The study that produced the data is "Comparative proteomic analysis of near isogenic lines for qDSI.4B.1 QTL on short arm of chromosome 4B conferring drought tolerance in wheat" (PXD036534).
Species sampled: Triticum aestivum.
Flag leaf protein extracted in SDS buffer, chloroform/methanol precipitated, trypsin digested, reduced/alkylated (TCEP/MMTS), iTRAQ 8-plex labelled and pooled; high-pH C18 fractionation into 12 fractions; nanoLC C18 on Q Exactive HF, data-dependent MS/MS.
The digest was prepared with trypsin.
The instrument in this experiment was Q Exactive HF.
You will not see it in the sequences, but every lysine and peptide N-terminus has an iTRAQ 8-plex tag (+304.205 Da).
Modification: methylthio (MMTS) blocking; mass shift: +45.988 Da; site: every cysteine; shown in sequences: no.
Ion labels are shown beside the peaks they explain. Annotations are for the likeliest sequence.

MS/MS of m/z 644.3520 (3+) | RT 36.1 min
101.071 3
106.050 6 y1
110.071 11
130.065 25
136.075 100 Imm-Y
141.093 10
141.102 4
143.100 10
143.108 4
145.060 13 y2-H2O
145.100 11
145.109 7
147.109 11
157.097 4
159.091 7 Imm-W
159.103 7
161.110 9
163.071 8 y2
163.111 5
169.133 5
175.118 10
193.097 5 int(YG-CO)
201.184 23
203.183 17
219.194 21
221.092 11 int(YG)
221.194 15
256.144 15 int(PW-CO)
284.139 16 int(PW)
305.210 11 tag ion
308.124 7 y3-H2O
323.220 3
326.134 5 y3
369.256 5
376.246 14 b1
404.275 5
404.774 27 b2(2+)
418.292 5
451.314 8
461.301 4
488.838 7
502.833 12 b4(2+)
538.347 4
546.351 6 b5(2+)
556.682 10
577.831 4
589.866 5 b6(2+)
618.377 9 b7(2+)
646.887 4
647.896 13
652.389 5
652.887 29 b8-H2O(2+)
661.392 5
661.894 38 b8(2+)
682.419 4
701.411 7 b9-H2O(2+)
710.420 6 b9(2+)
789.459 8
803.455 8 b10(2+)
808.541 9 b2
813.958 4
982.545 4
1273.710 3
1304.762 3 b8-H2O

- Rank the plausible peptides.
  AKPVSSGSPWYGS (99%)

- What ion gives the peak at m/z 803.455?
  The peak at m/z 803.455 comes from b10(2+), that is, the first 10 residues (AKPVSSGSPW), charge 2+.

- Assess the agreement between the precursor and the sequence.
  The m/z calculates to 644.3543, so the error is -3.5 ppm.

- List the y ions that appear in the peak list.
  y1, y2 and y3.

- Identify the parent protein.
  Chlorophyll a-b binding protein, chloroplastic (LOC100682487, A0A9R1DTQ0), residues 41 to 53; the same sequence is also encoded elsewhere (other genes: 7).